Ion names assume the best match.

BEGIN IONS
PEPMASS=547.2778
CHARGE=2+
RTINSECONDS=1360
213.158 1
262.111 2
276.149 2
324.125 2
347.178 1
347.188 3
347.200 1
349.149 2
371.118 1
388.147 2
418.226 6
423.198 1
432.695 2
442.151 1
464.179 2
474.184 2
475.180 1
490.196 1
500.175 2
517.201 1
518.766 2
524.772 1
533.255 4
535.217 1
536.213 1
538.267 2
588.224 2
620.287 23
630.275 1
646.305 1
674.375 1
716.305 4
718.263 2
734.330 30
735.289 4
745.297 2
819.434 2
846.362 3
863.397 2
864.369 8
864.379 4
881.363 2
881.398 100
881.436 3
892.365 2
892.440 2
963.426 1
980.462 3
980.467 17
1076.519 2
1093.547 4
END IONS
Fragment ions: 347.19: y3 +AEK | 418.23: y4 +A | 533.26: y5 +D | 620.29: y6 +S | 734.33: y7 +N | 881.40: y8 +F | 980.47: y9 +V | 213.16: b2 +IV | 864.37: y8-NH3 | 1093.55: precursor | 349.15: int. FNS | 388.15: int. NSDA | 464.18: int. FNSD
ID: IVFNSDAAEK (99%)
PTMs: none; Calculated mass: 1092.5451 Da; Error: -3.7 ppm; Explained intensity: 73%; Cleavages seen: 7 of 9; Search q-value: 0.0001; Organism: Caulobacter vibrioides; Measured neutral mass: 1092.541 Da

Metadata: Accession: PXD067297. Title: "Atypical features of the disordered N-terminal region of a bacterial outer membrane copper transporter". Taxonomy: Caulobacter vibrioides NA1000. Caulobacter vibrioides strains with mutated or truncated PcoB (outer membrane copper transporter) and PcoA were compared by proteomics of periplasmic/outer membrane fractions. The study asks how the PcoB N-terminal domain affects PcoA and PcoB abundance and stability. Conditions of this sample: strain: NA1000; medium: PYE. Digestion of the proteins employed trypsin. Instrument for these spectra: timsTOF Pro.